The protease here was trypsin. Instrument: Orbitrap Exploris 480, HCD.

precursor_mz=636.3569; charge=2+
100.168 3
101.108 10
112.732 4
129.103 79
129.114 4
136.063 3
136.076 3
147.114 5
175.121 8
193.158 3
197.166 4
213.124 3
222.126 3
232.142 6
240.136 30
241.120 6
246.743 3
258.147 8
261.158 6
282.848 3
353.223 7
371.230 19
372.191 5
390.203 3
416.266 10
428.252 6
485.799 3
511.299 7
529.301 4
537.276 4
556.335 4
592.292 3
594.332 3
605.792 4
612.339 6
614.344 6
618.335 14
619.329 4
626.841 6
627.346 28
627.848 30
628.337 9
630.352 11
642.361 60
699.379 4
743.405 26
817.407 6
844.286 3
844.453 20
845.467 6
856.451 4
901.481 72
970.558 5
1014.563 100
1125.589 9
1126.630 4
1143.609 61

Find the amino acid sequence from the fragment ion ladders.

Neutral mass 1270.699 Da (precursor m/z 636.3569, 2+).

y series, reading in from the C-terminus, initial value water plus a proton (19.018):
y1 175.121: +156.103 = R
y2 232.142: +57.021 = G
y4 416.266: +184.124 = maybe A + L/I; order not shown
y6 642.361: +226.095 = maybe E + P; order not shown
y7 743.405: +101.044 = T
y8 844.453: +101.048 = T
y9 901.481: +57.028 = G
y10 1014.563: +113.082 = L/I
y11 1143.609: +129.046 = E
The whole peptide (MH+) lies 128.10 above the last y ion, matching K

b series, N-terminal end first, starting from the mass of a proton (1.007):
b2 258.147: +257.140 = maybe E + K, or R + T; order not shown
b3 371.230: +113.083 = L/I
b4 428.252: +57.022 = G
b5 529.301: +101.049 = T
b6 630.352: +101.051 = T
b8 856.451: +226.099 = maybe E + P; order not shown

Combined: KELGTT[226.099][184.124]GR. These steps give only the mass of each gap. L is written for L/I.

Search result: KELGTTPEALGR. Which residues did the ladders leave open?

PE accounts for the 226.099 gap (calc. 226.095).
AL accounts for the 184.124 gap (calc. 184.121).
Total: 1270.688 Da calculated, 1270.699 Da from the precursor.

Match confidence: almost certain
Peak labels: y(1) (175.121); y(2) (232.142); y(4) (416.266); y(6) (642.361); y(7) (743.405); y(8) (844.453); y(9) (901.481); y(10) (1014.563); y(11) (1143.609); b(2) (258.147); b(3) (371.230); b(4) (428.252); b(5) (529.301); b(6) (630.352); b(8) (856.451); y(11)-H2O (1125.589); b(2)-H2O (240.136); b(2)-NH3 (241.120); b(3)-H2O (353.223); b(5)-H2O (511.299); b(6)-H2O (612.339); a(1) (101.108); precursor-H2O++ (627.346); precursor-NH3++ (627.848); imm(R) (129.114)